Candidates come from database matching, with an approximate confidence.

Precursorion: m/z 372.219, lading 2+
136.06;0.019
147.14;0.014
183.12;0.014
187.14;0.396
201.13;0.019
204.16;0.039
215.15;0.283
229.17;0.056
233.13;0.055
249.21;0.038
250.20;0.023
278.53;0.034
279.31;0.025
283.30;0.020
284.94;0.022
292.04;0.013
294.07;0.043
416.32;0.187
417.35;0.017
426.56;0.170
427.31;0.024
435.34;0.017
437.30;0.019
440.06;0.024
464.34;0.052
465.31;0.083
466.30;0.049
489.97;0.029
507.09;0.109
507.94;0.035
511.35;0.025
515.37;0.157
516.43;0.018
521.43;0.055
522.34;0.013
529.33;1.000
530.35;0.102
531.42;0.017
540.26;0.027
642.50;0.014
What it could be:
- TILPDGK (95%)
Modified residues: none; Elemental formula: C33H58N8O11; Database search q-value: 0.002; Residues the ladder does not order: T1-I2, P4-D5
Peak annotations: y1 at 147.14 | y2 at 204.16 | y4 at 416.32 | y5 at 529.33 | b2 at 215.15 | b5 at 540.26 | y5-H2O at 511.35 | a2 at 187.14 | y4 13C at 417.35 | y5 13C at 530.35

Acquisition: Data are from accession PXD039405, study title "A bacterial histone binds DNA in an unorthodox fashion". Conditions of this sample: organism: Bdellovibrio bacteriovorus; material: cells; extract: sucrose gradient top fraction (soluble cytosolic proteins); method: LTQ Orbitrap Velos, CID, 120 min stepped gradient. Proteins were subjected to digestion with trypsin. Method used for fragmentation: CID. MS2 resolution: low (0.5 m/z tolerance).